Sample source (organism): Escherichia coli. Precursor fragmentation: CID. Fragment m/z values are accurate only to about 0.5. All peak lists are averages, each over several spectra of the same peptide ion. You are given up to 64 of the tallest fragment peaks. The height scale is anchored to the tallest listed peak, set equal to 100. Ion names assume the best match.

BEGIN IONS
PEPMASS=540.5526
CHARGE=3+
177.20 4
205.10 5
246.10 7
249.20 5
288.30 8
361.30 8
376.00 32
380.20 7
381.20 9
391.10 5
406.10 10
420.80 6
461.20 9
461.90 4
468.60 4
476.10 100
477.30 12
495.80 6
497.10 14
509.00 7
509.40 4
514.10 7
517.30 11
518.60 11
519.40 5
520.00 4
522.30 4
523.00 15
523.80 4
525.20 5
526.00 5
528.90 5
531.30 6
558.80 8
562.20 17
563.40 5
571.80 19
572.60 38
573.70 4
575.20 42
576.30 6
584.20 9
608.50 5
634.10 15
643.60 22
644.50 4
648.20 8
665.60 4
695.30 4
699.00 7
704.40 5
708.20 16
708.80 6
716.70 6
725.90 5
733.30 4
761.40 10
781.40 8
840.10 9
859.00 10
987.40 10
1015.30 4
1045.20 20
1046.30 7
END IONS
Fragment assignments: 246.10 y2; 361.30 y3; 476.10 y4; 575.20 y5; 288.30 y5^2+; 761.40 y6; 381.20 y6^2+; 461.20 y7^2+; 518.60 y8^2+; 562.20 y9^2+; 643.60 y10^2+; 708.20 y11^2+; 205.10 b2; 497.10 b4; 584.20 b5; 859.00 b7; 1045.20 b8; 523.00 b8^2+; 572.60 b9^2+; 477.30 y4 isotope; 576.30 y5 isotope; 1046.30 b8 isotope
Match: GFEYSDC[Carbamidomethyl]WVDDAR
Probability: 99%
PTMs: carbamidomethylation on C7; Elemental formula: C70H94N18O25S; Matched intensity: 58%; Cleavages seen: 10 of 12; Protein match: Aerobic glycerol-3-phosphate dehydrogenase (glpD, P13035); Location: 138-150; Species: Escherichia coli; Order not fixed by the main ion series: G1-F2, A12-R13